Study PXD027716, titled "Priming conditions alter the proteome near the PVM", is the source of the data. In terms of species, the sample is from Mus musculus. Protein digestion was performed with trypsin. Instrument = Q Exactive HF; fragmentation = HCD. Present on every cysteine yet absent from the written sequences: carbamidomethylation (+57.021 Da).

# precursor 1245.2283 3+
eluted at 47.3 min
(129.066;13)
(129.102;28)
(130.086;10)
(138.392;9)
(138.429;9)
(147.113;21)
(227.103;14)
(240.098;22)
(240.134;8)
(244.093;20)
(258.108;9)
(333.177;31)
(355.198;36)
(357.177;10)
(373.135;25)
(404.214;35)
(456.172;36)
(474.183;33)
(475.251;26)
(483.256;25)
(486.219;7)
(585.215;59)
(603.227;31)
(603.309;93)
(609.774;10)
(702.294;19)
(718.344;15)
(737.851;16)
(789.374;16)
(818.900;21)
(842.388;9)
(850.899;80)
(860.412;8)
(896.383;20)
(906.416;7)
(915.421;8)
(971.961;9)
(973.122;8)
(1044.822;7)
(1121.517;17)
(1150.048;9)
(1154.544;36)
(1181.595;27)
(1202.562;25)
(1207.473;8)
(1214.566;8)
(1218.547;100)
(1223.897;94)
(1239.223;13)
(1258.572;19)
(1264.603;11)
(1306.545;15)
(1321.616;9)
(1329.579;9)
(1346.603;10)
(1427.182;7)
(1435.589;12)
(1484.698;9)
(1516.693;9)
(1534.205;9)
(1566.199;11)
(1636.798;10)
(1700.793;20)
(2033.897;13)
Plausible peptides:
* [+42.0106]-SQDTEVDM[+15.9949]KDVELNELEPEKQPM[+15.9949]NAADGAAAGEK, secure, 99%
PTMs: acetylation on the N-terminus, oxidation on M8 and oxidation on M23 | Molecular formula: C152H245N41O64S2 | Calculated mass: 3732.6618 Da | Mass error: +0.3 ppm | Share of listed intensity explained: 88% | Bonds covered: 22 of 33 | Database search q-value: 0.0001 | Species: Mus musculus | Order not shown by the fragments: S1-Q2, D7-K9, L13-E15, P18-E19, P22-N24, A26-D27, G28-A29, G32-E33
Assigned peaks:
(129.066;13) "internal-GA"
(129.102;28) "y1-H2O"
(130.086;10) "y1-NH3"
(138.392;9) "none"
(138.429;9) "none"
(147.113;21) "y1"
(227.103;14) "internal-EP"
(240.098;22) "b2-H2O"
(240.134;8) "none"
(244.093;20) "internal-QD"
(258.108;9) "b2"
(333.177;31) "y3"
(355.198;36) "internal-PEK"
(357.177;10) "internal-ELN"
(373.135;25) "b3"
(404.214;35) "y4"
(456.172;36) "b4-H2O"
(474.183;33) "b4"
(475.251;26) "y5"
(483.256;25) "internal-PEKQ"
(486.219;7) "internal-ELNE"
(585.215;59) "b5-H2O"
(603.227;31) "b5"
(603.309;93) "y7"
(609.774;10) "y13^2+"
(702.294;19) "b6"
(718.344;15) "none"
(737.851;16) "y15^2+"
(789.374;16) "y9"
(818.900;21) "y17-CH4SO^2+"
(842.388;9) "none"
(850.899;80) "y17^2+"
(860.412;8) "y10"
(896.383;20) "b15^2+"
(906.416;7) "y18-H2O^2+"
(915.421;8) "y18^2+"
(971.961;9) "y19^2+"
(973.122;8) "none"
(1044.822;7) "none"
(1121.517;17) "none"
(1150.048;9) "y22^2+"
(1154.544;36) "y13-CH4SO"
(1181.595;27) "none"
(1202.562;25) "none"
(1207.473;8) "b10"
(1214.566;8) "y23^2+"
(1218.547;100) "y13"
(1223.897;94) "prec-CH4SO^3+"
(1239.223;13) "prec-H2O^3+"
(1258.572;19) "b21^2+"
(1264.603;11) "none"
(1306.545;15) "b11"
(1321.616;9) "y25^2+"
(1329.579;9) "y14-NH3"
(1346.603;10) "y14"
(1427.182;7) "none"
(1435.589;12) "b12"
(1484.698;9) "y28-CH4SO^2+"
(1516.693;9) "y28^2+"
(1534.205;9) "none"
(1566.199;11) "b27^2+"
(1636.798;10) "y17-CH4SO"
(1700.793;20) "y17"
(2033.897;13) "b17"